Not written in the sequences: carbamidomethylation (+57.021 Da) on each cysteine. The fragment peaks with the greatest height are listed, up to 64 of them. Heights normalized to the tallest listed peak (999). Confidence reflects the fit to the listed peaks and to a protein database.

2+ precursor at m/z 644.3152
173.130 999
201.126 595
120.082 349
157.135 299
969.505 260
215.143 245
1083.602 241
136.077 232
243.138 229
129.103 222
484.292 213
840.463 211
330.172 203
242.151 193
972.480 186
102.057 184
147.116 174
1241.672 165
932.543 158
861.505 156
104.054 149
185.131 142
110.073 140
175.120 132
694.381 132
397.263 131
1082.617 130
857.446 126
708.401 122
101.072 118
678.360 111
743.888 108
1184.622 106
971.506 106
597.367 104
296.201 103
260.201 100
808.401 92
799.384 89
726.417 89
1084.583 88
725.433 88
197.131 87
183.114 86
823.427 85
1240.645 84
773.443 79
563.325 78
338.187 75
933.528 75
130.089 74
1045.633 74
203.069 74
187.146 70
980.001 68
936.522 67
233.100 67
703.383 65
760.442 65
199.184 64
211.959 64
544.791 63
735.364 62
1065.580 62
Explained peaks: 120.082 F immonium; 136.077 Y immonium; 972.480 y7; 104.054 M immonium; 175.120 y1; 694.381 y5; 857.446 y6; 101.072 Q immonium; 203.069 b2
Plausible peptides:
  SDLDYMQFIR [very likely]
Mods: none | Chemical formula: C57H86N14O18S | Share of listed intensity explained: 16% | Cleavages seen: 5 of 9 | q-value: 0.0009 | Protein match: Small ribosomal subunit protein uS9m (MRPS9, P82933) | Taxon: Homo sapiens | Neutral mass: 1286.616 Da | Stretches of unproven order: S1-D2, M6-I9

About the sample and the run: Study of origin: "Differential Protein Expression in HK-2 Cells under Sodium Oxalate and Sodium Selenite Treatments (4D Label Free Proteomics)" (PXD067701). The sample was prepared from Homo sapiens. Conditions of this sample: strain: HK-2; material: cells. Protease for the digest: trypsin. How were the spectra acquired? On Q Exactive, using HCD.